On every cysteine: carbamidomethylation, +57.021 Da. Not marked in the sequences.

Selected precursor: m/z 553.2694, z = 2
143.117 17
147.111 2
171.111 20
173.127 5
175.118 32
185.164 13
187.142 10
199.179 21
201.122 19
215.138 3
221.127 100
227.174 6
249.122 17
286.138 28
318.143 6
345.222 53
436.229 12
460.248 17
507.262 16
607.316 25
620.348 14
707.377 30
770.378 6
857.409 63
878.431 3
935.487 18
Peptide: TFSYFDLGR [almost certain]
Elemental formula: C52H72N12O15
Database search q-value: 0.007
Neutral mass: 1104.524 Da
Order not fixed by the main ion series: T1-F2, L7-G8
Marked peaks: 143.117: internal-LG-CO, 171.111: internal-LG, 175.118: y1, 221.127: a2, 249.122: b2, 286.138: internal-DLG, 318.143: b3-H2O, 345.222: y3, 460.248: y4, 607.316: y5, 770.378: y6, 857.409: y7

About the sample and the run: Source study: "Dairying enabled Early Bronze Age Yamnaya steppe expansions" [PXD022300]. The sample: organism: Homo sapiens; material: dental calculus (ancient). The peptides come from proteins digested with trypsin. Which instrument? Q Exactive HF.